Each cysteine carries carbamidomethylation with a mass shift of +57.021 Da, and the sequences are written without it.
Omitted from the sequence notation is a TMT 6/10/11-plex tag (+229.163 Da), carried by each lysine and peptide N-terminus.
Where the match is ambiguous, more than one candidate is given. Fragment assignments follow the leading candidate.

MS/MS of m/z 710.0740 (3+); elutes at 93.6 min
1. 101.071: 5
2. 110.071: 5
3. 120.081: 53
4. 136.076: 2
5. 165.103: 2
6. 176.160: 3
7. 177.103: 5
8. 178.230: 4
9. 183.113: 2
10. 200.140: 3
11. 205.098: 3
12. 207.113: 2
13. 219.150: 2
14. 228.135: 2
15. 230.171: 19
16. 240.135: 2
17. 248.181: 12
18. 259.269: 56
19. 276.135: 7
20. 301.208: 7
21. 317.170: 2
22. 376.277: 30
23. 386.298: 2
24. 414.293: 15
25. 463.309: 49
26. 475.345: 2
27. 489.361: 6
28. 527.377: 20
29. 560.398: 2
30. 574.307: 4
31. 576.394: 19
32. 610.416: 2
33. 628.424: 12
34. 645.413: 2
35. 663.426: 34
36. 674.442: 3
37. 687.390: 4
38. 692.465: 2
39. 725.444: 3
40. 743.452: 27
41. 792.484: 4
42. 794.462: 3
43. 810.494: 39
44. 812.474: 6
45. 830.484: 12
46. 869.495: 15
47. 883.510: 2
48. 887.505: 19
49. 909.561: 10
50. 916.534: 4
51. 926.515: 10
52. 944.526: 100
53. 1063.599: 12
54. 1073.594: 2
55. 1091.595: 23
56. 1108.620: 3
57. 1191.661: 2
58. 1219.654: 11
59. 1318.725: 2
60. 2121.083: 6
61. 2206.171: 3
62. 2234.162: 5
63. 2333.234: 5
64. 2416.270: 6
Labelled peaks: 101.07 is immonium Q, 120.08 is immonium F, 177.10 is internal GF-CO, 200.14 is internal QV-CO, 205.10 is internal GF, 228.14 is internal QV, 230.17 is intact tag, 276.14 is internal FQ, 301.21 is b1, 376.28 is y1, 386.30 is a2, 414.29 is b2, 463.31 is y2, 527.38 is b3, 576.39 is y3, 610.42 is b4-H2O, 628.42 is b4, 645.41 is y4-H2O, 663.43 is y4, 725.44 is b5-H2O, 743.45 is b5, 792.48 is y5-H2O, 810.49 is y5, 812.47 is b6-H2O, 830.48 is b6, 869.50 is b7-H2O, 887.51 is b7, 909.56 is y6, 916.53 is a8, 926.52 is b8-H2O, 944.53 is b8, 1063.60 is a9, 1073.59 is b9-H2O, 1091.60 is b9, 1191.66 is a10, 1219.65 is b10, 1318.73 is b11
Call: AILTDSGGFQVFSLSK
Reliability: 0.99
Mods: only the fixed ones; Theoretical neutral mass: 2127.1982 Da; Precursor error: +0.9 ppm; Matched intensity: 80%; Cleavages seen: 15 of 15; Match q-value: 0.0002; Protein: Queuine tRNA-ribosyltransferase (tgt, O32053); Location: 92-107; Taxon: Bacillus subtilis; Residues the ladder does not order: none

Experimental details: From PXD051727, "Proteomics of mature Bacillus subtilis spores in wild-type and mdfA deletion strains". The specimen is from Bacillus subtilis PY79. Experimental condition: strain: PY79; material: mature spores; extract: high pH reversed-phase peptide fraction; fraction: 7. The digestion used trypsin. Acquired on Orbitrap Fusion.